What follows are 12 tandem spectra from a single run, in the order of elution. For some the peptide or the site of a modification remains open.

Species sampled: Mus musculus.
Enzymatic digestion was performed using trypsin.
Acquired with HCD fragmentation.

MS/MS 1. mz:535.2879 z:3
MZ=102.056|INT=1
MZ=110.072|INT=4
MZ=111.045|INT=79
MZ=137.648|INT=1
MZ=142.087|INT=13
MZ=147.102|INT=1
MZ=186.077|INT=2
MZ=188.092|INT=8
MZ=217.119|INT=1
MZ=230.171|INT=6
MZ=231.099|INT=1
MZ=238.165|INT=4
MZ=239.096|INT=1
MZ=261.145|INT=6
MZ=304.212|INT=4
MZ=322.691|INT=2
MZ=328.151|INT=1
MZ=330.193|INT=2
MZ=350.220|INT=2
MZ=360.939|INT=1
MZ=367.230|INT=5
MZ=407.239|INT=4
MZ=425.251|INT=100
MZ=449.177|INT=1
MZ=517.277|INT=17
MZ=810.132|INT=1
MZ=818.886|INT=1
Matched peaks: none
Candidates, best first: none found

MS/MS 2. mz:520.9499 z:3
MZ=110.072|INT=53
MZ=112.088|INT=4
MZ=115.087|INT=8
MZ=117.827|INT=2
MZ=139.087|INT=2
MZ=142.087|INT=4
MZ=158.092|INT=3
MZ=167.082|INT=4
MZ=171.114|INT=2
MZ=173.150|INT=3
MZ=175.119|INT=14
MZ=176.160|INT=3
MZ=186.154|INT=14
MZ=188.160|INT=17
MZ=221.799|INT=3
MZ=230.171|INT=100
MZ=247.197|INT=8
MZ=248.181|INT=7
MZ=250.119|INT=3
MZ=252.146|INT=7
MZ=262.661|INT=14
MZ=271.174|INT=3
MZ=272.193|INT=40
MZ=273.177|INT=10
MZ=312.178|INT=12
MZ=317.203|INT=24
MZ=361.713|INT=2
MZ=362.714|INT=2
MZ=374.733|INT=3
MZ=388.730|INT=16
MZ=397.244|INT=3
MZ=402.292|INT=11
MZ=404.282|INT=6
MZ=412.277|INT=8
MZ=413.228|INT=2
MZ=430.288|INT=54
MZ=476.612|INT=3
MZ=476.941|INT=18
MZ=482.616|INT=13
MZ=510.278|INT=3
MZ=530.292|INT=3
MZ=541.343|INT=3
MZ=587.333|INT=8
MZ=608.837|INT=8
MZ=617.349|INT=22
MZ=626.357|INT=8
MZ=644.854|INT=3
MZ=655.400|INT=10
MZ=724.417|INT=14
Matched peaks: none
Candidates, best first: not identified

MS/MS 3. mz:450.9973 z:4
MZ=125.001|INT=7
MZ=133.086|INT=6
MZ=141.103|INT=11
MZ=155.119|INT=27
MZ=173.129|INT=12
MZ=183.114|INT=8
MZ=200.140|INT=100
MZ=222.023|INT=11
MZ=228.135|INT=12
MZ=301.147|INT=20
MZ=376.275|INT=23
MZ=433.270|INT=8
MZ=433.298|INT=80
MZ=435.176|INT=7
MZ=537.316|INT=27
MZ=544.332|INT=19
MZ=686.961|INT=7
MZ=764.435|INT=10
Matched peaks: none
Candidates, best first: unidentified

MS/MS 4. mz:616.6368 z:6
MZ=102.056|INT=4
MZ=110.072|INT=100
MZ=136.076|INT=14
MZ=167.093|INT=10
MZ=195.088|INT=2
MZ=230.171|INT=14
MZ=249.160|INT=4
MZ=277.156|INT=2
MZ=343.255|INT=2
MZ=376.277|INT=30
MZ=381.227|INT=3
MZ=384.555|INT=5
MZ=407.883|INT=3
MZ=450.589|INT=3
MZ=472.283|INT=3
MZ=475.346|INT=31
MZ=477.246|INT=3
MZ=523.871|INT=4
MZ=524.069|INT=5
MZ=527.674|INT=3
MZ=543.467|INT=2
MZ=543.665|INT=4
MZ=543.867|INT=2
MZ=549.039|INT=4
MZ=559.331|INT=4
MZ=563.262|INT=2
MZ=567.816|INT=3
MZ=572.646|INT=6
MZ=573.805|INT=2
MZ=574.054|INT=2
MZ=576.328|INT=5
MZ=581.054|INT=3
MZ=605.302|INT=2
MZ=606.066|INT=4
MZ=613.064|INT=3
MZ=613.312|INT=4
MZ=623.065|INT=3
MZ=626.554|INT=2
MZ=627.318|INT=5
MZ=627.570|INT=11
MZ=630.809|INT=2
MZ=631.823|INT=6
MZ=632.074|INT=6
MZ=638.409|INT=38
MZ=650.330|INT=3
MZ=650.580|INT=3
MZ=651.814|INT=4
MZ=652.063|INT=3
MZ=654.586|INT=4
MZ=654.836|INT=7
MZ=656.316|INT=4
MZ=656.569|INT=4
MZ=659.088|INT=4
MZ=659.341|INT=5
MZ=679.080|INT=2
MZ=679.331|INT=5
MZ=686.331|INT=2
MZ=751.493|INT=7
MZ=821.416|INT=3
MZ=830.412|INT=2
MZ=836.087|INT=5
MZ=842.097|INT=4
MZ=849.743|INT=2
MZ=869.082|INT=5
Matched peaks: none
Candidates, best first: unknown

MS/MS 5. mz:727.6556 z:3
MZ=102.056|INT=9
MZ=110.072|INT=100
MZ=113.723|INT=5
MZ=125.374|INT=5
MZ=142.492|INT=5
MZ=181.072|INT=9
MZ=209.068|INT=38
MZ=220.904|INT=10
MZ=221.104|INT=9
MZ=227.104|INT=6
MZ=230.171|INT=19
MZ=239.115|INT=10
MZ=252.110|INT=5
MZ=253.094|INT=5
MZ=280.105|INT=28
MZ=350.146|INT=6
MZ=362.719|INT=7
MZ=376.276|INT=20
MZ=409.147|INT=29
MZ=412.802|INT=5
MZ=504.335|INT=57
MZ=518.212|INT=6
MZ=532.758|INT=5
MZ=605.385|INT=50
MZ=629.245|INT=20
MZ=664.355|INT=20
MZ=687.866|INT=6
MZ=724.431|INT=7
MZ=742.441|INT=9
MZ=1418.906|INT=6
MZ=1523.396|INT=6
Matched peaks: none
Candidates, best first: unassigned

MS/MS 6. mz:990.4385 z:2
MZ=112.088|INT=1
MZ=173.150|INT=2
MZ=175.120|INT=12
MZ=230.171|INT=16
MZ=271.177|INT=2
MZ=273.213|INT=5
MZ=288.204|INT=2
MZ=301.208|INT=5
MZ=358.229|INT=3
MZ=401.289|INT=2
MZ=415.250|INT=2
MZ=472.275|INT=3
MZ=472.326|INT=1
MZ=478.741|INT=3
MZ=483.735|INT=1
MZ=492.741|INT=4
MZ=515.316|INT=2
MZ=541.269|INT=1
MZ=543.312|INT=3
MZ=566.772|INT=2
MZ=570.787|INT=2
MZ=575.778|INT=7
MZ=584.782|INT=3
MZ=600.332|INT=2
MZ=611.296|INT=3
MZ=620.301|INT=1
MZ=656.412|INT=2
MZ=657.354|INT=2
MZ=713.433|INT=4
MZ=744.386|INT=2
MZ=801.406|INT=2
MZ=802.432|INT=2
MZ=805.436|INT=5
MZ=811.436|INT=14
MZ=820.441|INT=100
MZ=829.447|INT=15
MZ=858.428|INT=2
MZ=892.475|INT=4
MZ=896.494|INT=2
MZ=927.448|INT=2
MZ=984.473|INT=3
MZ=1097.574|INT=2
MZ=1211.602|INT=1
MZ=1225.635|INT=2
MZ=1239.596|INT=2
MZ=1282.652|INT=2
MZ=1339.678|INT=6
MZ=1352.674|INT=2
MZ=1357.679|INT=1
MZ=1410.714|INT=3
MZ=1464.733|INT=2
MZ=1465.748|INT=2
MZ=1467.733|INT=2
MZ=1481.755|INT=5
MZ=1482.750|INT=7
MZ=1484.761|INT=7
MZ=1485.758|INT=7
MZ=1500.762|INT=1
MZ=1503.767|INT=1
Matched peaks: none
Candidates, best first: unassigned

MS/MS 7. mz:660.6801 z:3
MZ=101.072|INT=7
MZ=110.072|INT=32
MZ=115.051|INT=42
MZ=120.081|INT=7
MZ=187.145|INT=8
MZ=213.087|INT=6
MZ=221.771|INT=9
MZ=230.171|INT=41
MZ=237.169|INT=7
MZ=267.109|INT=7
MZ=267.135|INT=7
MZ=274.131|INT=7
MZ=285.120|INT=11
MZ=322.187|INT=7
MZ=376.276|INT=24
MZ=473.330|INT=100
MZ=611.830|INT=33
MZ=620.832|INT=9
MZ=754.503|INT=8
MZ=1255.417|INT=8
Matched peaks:
101.072  imm(Q)
120.081  imm(F)
230.171  tag ion
237.169  y(2)++
376.276  y(1)
473.330  y(2)
611.830  y(8)++
Candidates, best first:
#1 [TMT6plex]-LFS[Phospho]TRLGQQS[Phospho]PK[TMT6plex], long shot, 25%
#2 [TMT6plex]-LFST[Phospho]RLGQQS[Phospho]PK[TMT6plex], long shot, 15%
The peaks do not settle the modification site.

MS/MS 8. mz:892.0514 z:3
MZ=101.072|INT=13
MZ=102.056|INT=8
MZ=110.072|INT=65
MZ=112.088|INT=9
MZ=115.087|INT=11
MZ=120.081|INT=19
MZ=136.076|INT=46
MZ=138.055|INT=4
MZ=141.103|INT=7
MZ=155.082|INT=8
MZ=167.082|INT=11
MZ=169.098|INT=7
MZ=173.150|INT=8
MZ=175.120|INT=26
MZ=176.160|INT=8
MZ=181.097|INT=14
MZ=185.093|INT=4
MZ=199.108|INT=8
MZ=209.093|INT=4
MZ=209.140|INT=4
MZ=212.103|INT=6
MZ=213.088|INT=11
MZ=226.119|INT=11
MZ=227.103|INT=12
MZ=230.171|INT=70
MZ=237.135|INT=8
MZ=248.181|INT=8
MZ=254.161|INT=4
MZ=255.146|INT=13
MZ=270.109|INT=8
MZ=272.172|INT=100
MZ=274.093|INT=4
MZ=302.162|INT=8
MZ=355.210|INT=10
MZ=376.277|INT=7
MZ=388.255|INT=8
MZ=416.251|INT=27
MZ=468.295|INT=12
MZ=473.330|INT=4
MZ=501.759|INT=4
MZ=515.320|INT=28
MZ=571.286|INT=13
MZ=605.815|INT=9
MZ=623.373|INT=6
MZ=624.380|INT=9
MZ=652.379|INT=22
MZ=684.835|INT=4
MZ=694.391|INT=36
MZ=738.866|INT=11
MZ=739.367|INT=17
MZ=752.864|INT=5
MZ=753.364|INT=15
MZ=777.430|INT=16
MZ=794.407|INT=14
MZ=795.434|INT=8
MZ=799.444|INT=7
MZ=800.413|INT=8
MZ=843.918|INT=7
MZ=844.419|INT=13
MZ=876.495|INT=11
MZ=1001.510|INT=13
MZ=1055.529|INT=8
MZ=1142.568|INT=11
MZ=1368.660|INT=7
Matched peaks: none
Candidates, best first: unknown

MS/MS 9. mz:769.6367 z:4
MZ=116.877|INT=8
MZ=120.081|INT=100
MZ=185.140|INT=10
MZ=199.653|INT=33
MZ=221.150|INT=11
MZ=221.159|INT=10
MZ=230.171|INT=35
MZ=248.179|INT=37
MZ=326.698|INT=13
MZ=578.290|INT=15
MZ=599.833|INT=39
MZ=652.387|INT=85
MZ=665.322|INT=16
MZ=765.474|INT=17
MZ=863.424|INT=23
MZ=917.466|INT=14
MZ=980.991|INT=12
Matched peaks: none
Candidates, best first: unassigned

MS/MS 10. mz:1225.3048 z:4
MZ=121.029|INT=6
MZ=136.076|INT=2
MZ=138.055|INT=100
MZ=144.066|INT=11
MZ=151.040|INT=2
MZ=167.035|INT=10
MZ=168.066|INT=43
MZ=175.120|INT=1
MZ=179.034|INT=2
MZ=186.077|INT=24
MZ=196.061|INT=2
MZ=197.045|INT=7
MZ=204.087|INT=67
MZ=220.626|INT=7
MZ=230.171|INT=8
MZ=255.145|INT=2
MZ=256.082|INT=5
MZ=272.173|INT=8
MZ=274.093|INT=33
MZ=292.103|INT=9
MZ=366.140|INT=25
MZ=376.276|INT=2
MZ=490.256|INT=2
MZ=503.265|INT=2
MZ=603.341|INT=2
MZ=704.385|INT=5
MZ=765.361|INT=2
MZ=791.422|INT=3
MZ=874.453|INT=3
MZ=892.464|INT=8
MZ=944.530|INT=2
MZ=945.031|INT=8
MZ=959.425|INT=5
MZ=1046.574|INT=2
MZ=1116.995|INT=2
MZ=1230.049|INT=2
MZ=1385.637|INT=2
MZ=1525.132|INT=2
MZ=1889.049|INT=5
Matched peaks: none
Candidates, best first: none found

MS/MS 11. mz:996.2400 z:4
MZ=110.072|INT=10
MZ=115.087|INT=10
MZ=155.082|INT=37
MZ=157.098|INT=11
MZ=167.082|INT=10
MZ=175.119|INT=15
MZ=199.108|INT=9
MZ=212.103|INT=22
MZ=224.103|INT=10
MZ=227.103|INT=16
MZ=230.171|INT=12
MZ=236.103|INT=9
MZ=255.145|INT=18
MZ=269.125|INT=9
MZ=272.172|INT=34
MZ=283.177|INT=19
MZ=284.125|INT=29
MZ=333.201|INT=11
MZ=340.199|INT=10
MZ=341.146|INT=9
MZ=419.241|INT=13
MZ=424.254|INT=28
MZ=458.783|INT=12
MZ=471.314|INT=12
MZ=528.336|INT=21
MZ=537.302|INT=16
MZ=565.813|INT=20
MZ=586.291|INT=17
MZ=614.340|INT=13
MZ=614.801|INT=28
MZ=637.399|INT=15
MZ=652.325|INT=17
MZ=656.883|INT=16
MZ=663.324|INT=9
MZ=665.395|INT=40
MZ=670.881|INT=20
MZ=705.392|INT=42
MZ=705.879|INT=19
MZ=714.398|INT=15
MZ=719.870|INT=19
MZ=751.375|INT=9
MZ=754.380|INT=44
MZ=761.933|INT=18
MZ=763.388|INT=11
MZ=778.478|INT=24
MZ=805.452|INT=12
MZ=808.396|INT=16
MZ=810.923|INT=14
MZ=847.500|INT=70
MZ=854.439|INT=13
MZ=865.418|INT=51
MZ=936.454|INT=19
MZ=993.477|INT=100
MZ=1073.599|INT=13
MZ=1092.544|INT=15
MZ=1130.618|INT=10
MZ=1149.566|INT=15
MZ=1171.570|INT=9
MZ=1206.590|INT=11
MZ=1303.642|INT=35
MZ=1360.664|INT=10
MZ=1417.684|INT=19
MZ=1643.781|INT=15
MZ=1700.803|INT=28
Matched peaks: none
Candidates, best first: not identified

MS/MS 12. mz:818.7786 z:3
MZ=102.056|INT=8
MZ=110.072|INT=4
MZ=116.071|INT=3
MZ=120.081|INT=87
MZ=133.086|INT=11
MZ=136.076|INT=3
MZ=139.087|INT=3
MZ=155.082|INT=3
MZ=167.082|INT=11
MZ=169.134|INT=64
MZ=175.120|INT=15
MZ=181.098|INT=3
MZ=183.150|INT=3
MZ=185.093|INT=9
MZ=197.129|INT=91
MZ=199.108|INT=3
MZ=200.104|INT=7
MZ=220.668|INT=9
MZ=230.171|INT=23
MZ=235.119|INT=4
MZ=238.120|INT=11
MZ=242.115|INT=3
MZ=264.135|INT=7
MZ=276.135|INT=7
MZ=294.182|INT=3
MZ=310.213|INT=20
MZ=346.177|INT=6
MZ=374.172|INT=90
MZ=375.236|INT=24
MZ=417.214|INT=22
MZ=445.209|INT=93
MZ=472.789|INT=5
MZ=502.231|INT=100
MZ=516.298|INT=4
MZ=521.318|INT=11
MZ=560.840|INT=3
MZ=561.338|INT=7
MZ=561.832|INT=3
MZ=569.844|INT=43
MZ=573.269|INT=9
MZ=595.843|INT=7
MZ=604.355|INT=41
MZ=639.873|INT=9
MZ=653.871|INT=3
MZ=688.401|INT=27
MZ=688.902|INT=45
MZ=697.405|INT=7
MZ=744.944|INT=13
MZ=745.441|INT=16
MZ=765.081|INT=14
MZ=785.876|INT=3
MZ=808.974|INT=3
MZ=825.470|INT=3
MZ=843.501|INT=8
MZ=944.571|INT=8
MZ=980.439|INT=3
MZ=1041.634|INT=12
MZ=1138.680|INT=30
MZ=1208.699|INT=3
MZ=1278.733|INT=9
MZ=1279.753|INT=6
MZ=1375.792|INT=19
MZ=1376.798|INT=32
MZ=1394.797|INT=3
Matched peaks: none
Candidates, best first: unassigned